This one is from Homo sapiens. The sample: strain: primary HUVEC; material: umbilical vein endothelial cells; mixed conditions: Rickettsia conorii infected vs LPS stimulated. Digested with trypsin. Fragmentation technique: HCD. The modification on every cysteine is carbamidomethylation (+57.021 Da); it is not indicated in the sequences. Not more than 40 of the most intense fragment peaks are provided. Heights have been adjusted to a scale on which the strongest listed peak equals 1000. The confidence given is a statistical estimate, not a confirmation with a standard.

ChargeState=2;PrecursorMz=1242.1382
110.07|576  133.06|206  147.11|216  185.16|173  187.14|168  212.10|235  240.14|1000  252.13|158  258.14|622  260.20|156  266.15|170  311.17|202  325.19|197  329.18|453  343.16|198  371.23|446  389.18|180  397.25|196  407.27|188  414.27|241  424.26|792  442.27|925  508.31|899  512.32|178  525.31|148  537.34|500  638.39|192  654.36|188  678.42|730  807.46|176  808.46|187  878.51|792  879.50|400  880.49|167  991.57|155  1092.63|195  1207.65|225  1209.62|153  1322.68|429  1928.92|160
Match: GTVLALTENNFDDTIAEGITFIK selected as M+1
How sure: 40%
Runners-up: GTVLALTEN[+0.9840]NFDDTIAEGITFIK [30%]; GTVLALTENN[+0.9840]FDDTIAEGITFIK [15%]
Taxon: Homo sapiens
Measured neutral mass: 2482.262 Da (M+1 peak)
Matched peaks, taking the likeliest candidate: 147.11: y1, 260.20: y2, 407.27: y3, 508.31: y4, 678.42: y6, 807.46: y7, 878.51: y8, 991.57: y9, 1092.63: y10, 1207.65: y11, 1322.68: y12, 258.14: b3, 371.23: b4, 442.27: b5, 240.14: b3-H2O, 424.26: b5-H2O, 537.34: b6-H2O, 638.39: b7-H2O, 414.27: a5, 808.46: y7 13C